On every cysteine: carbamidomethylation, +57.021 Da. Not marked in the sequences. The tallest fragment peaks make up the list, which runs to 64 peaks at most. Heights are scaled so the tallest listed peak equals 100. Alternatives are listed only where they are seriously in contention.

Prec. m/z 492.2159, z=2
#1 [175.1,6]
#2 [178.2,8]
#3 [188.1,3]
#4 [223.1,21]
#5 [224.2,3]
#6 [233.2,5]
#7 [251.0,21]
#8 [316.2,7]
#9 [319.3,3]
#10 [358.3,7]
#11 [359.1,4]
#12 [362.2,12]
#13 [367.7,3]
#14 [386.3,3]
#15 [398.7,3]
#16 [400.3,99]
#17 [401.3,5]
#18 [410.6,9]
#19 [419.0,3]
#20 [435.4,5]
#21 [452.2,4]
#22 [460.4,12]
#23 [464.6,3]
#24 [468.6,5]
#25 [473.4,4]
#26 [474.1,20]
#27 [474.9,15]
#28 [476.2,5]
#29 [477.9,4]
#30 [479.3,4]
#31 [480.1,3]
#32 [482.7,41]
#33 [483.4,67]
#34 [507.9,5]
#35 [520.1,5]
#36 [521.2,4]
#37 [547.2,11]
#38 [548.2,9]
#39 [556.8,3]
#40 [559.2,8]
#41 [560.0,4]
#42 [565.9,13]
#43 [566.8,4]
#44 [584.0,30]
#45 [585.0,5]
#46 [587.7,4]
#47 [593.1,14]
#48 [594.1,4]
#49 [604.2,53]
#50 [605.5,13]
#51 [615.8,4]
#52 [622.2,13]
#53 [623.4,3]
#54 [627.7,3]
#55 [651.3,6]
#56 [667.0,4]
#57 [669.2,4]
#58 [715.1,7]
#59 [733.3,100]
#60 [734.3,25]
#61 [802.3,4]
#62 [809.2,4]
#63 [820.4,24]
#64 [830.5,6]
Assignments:
y1: 175.1
a2: 223.1
b2: 251.0
b3-H2O: 362.2
y4: 400.3
y4 M+1: 401.3
y8^2+: 410.6
b4-H2O: 419.0
prec-H2O^2+: 483.4
y5: 547.2
b5: 584.0
b5 M+1: 585.0
y6: 604.2
y7: 733.3
y7 M+1: 734.3
y8-H2O: 802.3
b8: 809.2
y8: 820.4
Best candidate: YSEGM[+15.9949]PGAR
Certainty: 98%
Chemical formula: C40H62N12O15S
Calculated mass: 982.4178 Da
Mass error: -0.6 ppm
Backbone bonds with an ion: 6 of 8
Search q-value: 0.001
Species: Oryza sativa
Stretches of unproven order: P6-A8

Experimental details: In terms of species, the sample is from Oryza sativa. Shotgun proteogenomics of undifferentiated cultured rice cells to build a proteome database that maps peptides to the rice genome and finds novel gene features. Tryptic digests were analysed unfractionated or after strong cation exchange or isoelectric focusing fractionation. Conditions of this sample: material: undifferentiated cultured cells; extract: tryptic digest; fraction: SCX fraction 2. Digestion was done with trypsin. Instrument | LTQ Orbitrap. MS2 resolution: low (0.5 m/z tolerance).